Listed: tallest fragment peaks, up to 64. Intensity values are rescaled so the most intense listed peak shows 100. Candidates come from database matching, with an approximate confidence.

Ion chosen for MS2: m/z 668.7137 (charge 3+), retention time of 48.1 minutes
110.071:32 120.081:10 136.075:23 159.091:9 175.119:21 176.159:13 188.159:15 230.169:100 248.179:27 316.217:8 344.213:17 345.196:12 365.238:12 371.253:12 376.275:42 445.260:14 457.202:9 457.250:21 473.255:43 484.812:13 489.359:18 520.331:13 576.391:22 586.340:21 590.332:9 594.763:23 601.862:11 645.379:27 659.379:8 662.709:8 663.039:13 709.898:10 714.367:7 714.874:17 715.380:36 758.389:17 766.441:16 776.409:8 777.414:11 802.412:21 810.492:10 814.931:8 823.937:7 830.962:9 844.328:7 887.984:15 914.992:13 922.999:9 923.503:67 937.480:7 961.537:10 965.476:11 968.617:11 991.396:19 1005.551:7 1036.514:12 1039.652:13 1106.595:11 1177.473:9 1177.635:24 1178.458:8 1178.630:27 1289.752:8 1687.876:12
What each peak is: nothing assigned
Peptide: not identified
Precursor neutral mass: 2003.119 Da

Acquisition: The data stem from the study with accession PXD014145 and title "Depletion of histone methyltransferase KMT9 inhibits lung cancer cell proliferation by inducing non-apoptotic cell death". The sample was prepared from Homo sapiens. Recorded for this sample: strain: A549; material: cells; time: 3 days after transfection; medium: DMEM with 10% fetal calf serum; mixed conditions: siControl and siKMT9alpha knock-down, 4 replicates each. Proteins were cut into peptides with trypsin. The spectra come from Q Exactive, and fragmentation was by HCD.